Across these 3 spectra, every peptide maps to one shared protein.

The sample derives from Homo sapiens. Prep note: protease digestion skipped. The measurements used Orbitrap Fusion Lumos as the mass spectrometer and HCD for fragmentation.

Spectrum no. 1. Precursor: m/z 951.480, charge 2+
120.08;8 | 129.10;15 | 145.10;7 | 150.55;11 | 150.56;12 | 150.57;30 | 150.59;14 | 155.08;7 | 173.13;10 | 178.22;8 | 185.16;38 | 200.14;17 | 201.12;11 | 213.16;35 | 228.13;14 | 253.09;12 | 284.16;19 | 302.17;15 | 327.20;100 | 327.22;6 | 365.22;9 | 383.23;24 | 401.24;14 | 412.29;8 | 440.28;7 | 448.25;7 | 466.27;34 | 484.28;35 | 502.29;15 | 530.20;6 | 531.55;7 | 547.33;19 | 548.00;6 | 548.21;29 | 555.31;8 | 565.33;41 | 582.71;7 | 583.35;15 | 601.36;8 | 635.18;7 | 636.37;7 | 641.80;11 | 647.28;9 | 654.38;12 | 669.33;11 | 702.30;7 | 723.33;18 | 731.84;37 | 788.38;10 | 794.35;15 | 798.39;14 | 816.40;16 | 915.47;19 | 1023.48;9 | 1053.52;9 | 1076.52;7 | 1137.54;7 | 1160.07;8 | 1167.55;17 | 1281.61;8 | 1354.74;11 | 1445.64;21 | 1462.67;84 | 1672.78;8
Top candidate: VINLPNNNTKFVHDNY
Match confidence: 0.99
What each peak is: 120.08 is immonium F, 185.16 is a2, 200.14 is internal IN-CO, 213.16 is b2, 228.13 is internal IN, 253.09 is internal HD, 327.20 is b3, 412.29 is a4, 440.28 is b4, 530.20 is y4-H2O, 548.21 is y4, 647.28 is y5, 669.33 is internal PNNNTK, 723.33 is y12-NH3²⁺, 731.84 is y12²⁺, 788.38 is y13²⁺, 794.35 is y6, 1023.48 is y8, 1137.54 is y9, 1354.74 is b12, 1445.64 is y12-NH3, 1462.67 is y12, 1672.78 is y14-NH3

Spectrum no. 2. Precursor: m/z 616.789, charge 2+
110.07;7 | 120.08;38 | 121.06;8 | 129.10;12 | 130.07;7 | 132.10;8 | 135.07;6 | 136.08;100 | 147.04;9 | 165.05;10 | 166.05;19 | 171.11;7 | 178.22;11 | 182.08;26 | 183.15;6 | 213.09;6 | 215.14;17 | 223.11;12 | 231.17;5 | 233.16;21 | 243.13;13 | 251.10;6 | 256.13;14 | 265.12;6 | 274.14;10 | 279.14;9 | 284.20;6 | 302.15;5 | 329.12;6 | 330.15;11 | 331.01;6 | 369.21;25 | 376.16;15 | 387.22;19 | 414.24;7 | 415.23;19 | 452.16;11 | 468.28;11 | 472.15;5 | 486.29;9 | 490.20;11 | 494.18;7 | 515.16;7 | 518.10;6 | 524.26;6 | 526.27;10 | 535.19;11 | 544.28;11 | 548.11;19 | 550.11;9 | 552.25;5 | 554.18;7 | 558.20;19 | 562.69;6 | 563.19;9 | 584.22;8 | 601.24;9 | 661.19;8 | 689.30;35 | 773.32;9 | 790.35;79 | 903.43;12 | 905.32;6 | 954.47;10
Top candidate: (pyro)-QAFITAQNHGY
Match confidence: 0.99
What each peak is: 110.07 is immonium H, 120.08 is immonium F, 136.08 is immonium Y, 182.08 is y1, 215.14 is internal IT, 302.15 is a3, 330.15 is b3, 376.16 is y3, 490.20 is y4, 526.27 is b5-H2O, 544.28 is b5, 601.24 is y5-NH3, 689.30 is y6, 773.32 is y7-NH3, 790.35 is y7, 903.43 is y8

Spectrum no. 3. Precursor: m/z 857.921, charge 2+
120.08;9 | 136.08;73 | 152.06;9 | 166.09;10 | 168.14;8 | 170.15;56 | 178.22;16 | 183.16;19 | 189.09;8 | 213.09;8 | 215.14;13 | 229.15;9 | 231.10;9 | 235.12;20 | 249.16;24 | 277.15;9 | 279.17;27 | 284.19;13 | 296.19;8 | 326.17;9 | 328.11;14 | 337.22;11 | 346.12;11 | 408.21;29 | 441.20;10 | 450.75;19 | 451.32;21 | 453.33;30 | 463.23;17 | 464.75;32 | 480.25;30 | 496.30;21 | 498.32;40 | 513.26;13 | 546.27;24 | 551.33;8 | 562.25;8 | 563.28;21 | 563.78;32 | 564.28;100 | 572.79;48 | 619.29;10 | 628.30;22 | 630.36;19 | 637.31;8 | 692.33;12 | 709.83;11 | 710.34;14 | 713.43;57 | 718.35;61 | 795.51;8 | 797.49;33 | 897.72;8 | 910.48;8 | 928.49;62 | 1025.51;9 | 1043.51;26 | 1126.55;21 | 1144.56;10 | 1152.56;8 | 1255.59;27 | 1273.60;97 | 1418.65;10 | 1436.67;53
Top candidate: HPEVTPGPIDTEYLF
Match confidence: 0.99
What each peak is: 120.08 is immonium F, 136.08 is immonium Y, 166.09 is y1, 213.09 is internal TE-H2O, 231.10 is internal TE, 235.12 is b2, 249.16 is internal YL-CO, 277.15 is internal YL, 279.17 is y2, 326.17 is internal PEV, 328.11 is internal DTE-H2O, 346.12 is internal DTE, 408.21 is b8²⁺, 463.23 is b4, 464.75 is b9²⁺, 480.25 is internal PGPID, 513.26 is b10-H2O²⁺, 546.27 is b5-H2O, 563.78 is b11-H2O²⁺, 564.28 is b5, 572.79 is b11²⁺, 628.30 is b12-H2O²⁺, 637.31 is b12²⁺, 709.83 is b13-H2O²⁺, 710.34 is b13-H2O²⁺ iso1, 718.35 is b7, 910.48 is b9-H2O, 928.49 is b9, 1025.51 is b10-H2O, 1043.51 is b10, 1126.55 is b11-H2O, 1144.56 is b11, 1255.59 is b12-H2O, 1273.60 is b12, 1418.65 is b13-H2O, 1436.67 is b13

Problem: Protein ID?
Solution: Carbamoyl-phosphate synthase [ammonia], mitochondrial (CPS1, P31327).

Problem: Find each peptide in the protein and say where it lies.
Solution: QAFITAQNHGY (329-339), HPEVTPGPIDTEYLF (377-391), VINLPNNNTKFVHDNY (1435-1450).

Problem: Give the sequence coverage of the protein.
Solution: 42 of 1500 residues; coverage 3%.